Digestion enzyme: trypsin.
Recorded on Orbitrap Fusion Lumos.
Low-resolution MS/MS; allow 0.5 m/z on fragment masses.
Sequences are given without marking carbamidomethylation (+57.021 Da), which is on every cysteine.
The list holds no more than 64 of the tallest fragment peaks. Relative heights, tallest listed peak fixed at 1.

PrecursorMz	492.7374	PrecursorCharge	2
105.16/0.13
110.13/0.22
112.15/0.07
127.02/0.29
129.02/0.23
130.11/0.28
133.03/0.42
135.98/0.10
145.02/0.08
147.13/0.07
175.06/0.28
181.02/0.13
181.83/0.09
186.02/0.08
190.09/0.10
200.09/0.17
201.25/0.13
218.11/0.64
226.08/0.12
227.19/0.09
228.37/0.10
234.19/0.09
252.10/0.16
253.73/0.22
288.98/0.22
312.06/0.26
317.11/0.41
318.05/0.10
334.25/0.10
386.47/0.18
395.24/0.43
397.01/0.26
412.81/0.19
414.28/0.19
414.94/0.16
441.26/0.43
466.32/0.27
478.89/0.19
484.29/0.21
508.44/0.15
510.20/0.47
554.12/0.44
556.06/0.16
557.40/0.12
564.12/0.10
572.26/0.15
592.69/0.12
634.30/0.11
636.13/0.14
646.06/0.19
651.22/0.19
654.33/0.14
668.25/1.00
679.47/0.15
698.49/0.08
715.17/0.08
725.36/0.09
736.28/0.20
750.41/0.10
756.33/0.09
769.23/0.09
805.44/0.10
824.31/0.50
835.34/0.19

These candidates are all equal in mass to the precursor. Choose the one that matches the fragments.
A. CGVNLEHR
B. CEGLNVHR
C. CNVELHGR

Candidate A: CGVNLEHR. The number of matched b and y ions is 10 for A, 4 for B and 3 for C.

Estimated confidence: 0.99
Ion assignments: 175.06 (y1 +R), 312.06 (y2 +H), 441.26 (y3 +E), 554.12 (y4 +L), 668.25 (y5 +N), 824.31 (y7 +GV), 412.81 (y7++), 218.11 (b2 +CG), 317.11 (b3 +V), 200.09 (b2-H2O), 133.03 (a1), 190.09 (a2), 288.98 (a3), 110.13 (H immonium)